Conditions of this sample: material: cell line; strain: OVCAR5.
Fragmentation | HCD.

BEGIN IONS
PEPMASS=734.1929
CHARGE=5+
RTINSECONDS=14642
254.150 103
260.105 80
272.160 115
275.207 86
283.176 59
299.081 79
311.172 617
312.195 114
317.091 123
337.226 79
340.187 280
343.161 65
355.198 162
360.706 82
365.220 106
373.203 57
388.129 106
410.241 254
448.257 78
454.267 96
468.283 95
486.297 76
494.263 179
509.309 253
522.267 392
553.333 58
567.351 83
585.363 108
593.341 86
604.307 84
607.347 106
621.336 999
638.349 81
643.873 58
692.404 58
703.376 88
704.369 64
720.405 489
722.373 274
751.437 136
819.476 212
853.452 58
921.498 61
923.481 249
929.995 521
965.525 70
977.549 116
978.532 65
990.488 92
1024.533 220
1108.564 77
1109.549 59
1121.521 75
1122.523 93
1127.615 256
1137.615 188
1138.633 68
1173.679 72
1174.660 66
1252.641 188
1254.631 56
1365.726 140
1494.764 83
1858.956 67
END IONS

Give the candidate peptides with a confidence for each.
PNVPNVVVTGLTLVC[Carbamidomethyl]SSAPGPLELDLTGDLESFKK (very strong)

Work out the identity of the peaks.
275.21 y2, 509.31 y4, 638.35 y5, 751.44 y6, 923.48 y8, 1024.53 y9, 1137.62 y10, 1252.64 y11, 1365.73 y12, 1494.76 y13, 930.00 y17(2+), 311.17 b3, 522.27 b5, 621.34 b6, 720.41 b7, 819.48 b8, 977.55 b10, 604.31 b6-NH3, 703.38 b7-NH3, 283.18 a3, 593.34 a6, 254.15 TGL-H2O internal, 260.11 VC[Carbamidomethyl] internal, 272.16 TGL internal, 340.19 PLE internal, 343.16 SSAP internal, 365.22 PGPL internal, 410.24 VPNV internal, 494.26 PGPLE internal, 607.35 PGPLEL internal

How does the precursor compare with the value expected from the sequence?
+1.5 ppm, based on a calculated m/z of 734.1918.

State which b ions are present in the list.
b3, b5, b6, b7, b8 and b10.

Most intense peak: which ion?
Assignment for m/z 621.336: b6, i.e. the first 6 residues (PNVPNV), charge 1+.